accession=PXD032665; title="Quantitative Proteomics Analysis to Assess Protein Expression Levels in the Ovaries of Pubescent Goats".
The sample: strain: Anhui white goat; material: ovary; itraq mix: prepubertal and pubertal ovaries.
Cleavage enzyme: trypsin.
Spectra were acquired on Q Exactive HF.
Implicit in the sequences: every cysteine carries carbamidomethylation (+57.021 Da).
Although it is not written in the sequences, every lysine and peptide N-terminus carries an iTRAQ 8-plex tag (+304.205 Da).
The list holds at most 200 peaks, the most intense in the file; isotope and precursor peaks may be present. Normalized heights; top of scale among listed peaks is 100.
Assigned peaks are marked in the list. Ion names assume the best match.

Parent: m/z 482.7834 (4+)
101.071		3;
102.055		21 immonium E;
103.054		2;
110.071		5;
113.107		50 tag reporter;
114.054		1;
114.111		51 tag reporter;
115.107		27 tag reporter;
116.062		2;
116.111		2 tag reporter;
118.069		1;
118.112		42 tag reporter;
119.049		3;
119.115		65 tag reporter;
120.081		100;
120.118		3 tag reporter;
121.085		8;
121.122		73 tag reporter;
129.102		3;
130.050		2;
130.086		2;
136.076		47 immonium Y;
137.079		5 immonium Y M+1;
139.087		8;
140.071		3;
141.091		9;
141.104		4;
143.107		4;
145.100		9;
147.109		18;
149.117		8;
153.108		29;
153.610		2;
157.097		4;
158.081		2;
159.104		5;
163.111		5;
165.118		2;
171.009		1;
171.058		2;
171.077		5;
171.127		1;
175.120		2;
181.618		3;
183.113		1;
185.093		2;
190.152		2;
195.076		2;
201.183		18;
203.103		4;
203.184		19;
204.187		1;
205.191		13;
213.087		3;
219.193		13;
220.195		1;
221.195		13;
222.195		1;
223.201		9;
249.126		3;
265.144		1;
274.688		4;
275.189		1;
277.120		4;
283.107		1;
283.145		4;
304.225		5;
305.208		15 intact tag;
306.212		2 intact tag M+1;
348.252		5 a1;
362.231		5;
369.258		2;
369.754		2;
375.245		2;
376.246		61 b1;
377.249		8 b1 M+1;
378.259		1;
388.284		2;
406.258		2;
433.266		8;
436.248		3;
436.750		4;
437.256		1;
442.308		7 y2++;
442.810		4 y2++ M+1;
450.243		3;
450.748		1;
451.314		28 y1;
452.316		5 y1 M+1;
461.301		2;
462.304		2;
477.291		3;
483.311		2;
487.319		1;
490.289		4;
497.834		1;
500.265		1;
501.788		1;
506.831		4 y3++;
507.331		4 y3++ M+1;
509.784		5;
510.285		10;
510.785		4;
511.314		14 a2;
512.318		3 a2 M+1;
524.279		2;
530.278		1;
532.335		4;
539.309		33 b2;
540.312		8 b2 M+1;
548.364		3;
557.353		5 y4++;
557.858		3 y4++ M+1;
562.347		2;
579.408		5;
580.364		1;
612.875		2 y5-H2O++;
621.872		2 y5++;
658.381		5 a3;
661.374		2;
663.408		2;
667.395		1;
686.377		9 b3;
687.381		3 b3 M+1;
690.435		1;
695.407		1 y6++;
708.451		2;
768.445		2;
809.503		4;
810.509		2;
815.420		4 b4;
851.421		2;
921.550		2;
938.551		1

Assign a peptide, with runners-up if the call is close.
#1 AYFETEKK, probability 99%

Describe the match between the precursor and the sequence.
The theoretical value, m/z 482.7868, yields a relative error of -7.1 ppm.

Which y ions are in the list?
y1, y2, y3, y4, y5 and y6.

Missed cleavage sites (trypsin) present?
1 altogether: after K7.

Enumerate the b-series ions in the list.
b1, b2, b3 and b4.